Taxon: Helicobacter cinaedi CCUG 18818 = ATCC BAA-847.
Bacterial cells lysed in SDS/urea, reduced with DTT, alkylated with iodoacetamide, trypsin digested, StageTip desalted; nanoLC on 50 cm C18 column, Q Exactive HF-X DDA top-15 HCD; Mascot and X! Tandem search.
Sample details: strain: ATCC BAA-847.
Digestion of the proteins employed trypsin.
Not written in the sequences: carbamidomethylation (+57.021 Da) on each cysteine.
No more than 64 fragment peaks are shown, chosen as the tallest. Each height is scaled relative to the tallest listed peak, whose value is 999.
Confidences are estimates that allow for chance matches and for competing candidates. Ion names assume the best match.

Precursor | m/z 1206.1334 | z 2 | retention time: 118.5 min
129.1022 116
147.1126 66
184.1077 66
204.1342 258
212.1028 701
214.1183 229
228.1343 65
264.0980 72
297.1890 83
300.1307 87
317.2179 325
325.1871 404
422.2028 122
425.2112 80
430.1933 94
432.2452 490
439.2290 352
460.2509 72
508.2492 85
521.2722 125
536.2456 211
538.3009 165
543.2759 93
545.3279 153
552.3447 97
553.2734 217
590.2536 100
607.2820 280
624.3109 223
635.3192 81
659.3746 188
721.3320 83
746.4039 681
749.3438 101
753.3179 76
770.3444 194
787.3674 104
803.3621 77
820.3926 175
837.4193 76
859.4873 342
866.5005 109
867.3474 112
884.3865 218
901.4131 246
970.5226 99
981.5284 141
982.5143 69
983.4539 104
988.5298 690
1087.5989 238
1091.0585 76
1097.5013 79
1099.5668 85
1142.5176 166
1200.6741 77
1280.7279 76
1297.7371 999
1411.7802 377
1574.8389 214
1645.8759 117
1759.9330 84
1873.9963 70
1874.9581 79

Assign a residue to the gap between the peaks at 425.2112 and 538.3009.
A gap of 113.0897 fits leucine or isoleucine (L/I), residue mass 113.0841.

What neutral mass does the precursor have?
2410.252 Da, i.e. (m/z − 1.00728) × 2.

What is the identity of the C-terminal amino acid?
The residue is lysine (K).

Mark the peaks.
y1	147.11
y2	204.13
y3	317.22
y4	432.25
y5	545.33
y6	659.37
y7	746.40
y8	859.49
y9	988.53
y10	1087.60
y11	1200.67
y12	1297.74
y13	1411.78
y14	1574.84
y15	1645.88
y16	1759.93
y20²⁺	1099.57
b2	214.12
b4	425.21
b5	538.30
b8	837.42
y1-H2O	129.10
y9-H2O	970.52
y20-NH3²⁺	1091.06
b5-NH3	521.27
b6-NH3	635.32
b8-NH3	820.39
b9-NH3	983.45
b10-NH3	1097.50
internal NP-CO	184.11
internal NP	212.10
internal NL	228.13
internal NNA	300.13
internal PNL	325.19
internal SNID	430.19
internal NPNL	439.23
internal PNLNN	553.27
internal PNLNNA	624.31

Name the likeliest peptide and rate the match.
VNPNLNNAYNPLVEISNIDLGK (99%)

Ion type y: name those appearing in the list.
y1, y2, y3, y4, y5, y6, y7, y8, y9, y10, y11, y12, y13, y14, y15, y16 and y20.